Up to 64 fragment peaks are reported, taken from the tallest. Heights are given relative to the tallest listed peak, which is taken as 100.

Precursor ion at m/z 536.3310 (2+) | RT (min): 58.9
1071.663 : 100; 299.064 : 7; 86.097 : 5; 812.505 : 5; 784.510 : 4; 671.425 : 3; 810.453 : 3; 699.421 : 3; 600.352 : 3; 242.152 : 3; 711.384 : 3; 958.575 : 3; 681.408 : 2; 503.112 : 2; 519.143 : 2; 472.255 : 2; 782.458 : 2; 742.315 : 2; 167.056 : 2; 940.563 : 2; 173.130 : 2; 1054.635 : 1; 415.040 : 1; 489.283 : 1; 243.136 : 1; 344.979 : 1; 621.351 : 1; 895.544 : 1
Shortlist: {"SLRDKVLQL": "90%"}
Modifications: none
Molecular formula: C47H86N14O14
Calculated mass: 1070.6448 Da
Error: +2.5 ppm
Intensity explained: 81%
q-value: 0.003
Precursor neutral mass: 1070.647 Da
Matched peaks: {"1071.663": "p", "86.097": "imm. L/I", "812.505": "b7", "784.510": "a7", "671.425": "a6", "699.421": "b6", "600.352": "b5", "242.152": "y2-H2O", "681.408": "b6-H2O", "472.255": "b4", "940.563": "b8", "173.130": "a2", "243.136": "y2-NH3"}

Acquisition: Biological source: Homo sapiens. Experimental condition: run type: fraction series; strain: SK-N-MC expressing HLA-A*02:01; material: cells; health: Ewing sarcoma; treatment: untreated; extract: HLA class I peptides (bb7.2 immunoprecipitation); fraction: 2. A protease was not used on the sample before the peptides were measured. Instrument for these spectra: Orbitrap Fusion.